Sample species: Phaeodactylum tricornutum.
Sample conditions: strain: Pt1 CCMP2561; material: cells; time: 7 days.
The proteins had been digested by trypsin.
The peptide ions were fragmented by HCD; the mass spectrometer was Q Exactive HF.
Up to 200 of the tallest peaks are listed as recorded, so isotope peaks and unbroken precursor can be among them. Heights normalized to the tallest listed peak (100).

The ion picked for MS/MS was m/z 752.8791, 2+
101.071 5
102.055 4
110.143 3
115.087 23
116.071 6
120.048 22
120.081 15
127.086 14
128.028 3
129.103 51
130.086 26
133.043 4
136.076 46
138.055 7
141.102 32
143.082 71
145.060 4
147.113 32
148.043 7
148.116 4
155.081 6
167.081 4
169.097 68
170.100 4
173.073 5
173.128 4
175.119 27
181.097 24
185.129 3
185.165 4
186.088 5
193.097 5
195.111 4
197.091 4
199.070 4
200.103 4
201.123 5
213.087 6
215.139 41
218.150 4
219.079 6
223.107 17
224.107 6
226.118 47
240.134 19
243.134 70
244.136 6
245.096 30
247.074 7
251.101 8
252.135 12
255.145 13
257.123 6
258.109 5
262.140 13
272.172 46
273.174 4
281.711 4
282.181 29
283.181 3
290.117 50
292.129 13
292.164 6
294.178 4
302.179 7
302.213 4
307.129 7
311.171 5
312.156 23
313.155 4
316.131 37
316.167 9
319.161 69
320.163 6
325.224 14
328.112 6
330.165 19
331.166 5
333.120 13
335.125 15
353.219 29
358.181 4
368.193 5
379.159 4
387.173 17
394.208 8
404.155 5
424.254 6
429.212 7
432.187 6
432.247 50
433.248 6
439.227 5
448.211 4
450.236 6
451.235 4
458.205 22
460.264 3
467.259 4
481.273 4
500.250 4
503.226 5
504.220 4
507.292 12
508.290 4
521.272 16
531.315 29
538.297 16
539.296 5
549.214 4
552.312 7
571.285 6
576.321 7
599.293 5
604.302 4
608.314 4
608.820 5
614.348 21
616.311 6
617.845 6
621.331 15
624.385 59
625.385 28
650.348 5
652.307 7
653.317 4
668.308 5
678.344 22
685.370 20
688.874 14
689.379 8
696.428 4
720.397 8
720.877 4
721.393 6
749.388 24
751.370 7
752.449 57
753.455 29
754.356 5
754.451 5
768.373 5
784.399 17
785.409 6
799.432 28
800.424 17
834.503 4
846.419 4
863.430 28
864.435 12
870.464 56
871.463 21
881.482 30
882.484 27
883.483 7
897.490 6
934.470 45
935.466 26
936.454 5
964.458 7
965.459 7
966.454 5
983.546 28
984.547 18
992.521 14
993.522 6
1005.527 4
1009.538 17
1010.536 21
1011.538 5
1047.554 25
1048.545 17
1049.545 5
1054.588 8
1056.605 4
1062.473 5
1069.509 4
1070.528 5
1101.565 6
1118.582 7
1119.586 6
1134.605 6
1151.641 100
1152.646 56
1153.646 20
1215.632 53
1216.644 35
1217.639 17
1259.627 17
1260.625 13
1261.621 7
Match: AAM[Oxidation]PALANAM[Oxidation]VIGDK (secure)
PTMs: oxidation on M3 and oxidation on M10
Elemental formula: C63H109N17O21S2
Calculated mass: 1503.7425 Da
Precursor error: +0.7 ppm
Matched intensity: 46%
Backbone bonds with an ion: 13 of 14
Protein's organism: Phaeodactylum tricornutum
Residues whose order the peaks leave open: none
Peak annotations: 115.087: a2; 129.103: y1-H2O; 130.086: y1-NH3; 143.082: b2; 147.113: y1; 148.116: y1 M+1; 226.118: b3-CH4SO; 257.123: internal ANA; 262.140: y2; 282.181: internal PAL; 290.117: b3; 316.131: internal AM[Oxidation]P; 319.161: y3; 320.163: y3 M+1; 353.219: internal PALA; 387.173: b4; 394.208: b5-CH4SO; 432.247: y4; 433.248: y4 M+1; 458.205: b5; 467.259: internal PALAN; 507.292: b6-CH4SO; 531.315: y5; 538.297: internal PALANA; 539.296: internal PALANA M+1; 571.285: b6; 576.321: y12-CH4SO++; 608.314: y12++; 608.820: y12++ M+1; 614.348: y6-CH4SO; 678.344: y6; 720.877: parent-CH4SO++; 749.388: y7; 799.432: y8-CH4SO; 846.419: y8-NH3; 863.430: y8; 864.435: y8 M+1; 870.464: y9-CH4SO; 871.463: y9-CH4SO M+1; 934.470: y9; 935.466: y9 M+1; 1047.554: y10; 1054.588: y11-CH4SO; 1101.565: y11-NH3; 1118.582: y11; 1119.586: y11 M+1; 1151.641: y12-CH4SO; 1152.646: y12-CH4SO M+1; 1153.646: y12-CH4SO M+2; 1215.632: y12; 1216.644: y12 M+1; 1217.639: y12 M+2